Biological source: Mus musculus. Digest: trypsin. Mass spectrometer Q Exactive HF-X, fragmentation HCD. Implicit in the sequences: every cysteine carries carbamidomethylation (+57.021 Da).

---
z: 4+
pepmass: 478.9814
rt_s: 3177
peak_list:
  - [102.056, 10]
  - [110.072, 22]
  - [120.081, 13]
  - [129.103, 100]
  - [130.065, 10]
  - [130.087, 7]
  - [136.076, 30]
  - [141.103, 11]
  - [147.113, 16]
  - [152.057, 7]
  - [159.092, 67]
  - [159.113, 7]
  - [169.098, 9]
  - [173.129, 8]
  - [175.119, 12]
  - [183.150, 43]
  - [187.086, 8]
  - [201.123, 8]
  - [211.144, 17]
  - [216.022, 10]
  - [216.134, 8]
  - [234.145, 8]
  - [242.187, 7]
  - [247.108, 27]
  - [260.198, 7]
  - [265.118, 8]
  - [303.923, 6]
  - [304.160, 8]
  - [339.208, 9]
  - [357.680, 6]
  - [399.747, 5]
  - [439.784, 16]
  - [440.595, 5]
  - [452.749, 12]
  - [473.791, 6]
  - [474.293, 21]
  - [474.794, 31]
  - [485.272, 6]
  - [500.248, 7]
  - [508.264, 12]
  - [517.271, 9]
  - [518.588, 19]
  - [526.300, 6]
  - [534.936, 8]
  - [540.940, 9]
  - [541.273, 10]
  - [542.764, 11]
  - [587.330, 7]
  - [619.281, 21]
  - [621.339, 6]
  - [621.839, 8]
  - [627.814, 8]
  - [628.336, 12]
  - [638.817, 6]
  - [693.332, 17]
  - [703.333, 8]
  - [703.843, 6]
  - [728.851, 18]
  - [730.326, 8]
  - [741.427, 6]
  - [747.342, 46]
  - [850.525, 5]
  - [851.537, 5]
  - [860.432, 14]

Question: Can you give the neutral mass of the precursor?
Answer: (m/z − 1.00728) × 4 = 1911.896 Da.

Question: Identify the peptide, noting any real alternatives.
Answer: EYSKEGWEYLKEHSK - 99%

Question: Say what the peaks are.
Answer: 147.113: y1, 234.145: y2, 500.248: y4, 741.427: y6, 452.749: y7++, 517.271: y8++, 638.817: y10++, 540.940: y13+++, 129.103: y1-H2O, 130.087: y1-NH3, 216.134: y2-H2O, 508.264: y8-H2O++, 102.056: a1, 265.118: a2, 110.072: imm H, 136.076: imm Y, 159.092: imm W, 541.273: y13+++ 13C

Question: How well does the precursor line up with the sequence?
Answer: The expected m/z is 478.9823, making the error -2.0 ppm.

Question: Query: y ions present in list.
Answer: y1, y2, y4, y6, y7, y8, y10 and y13.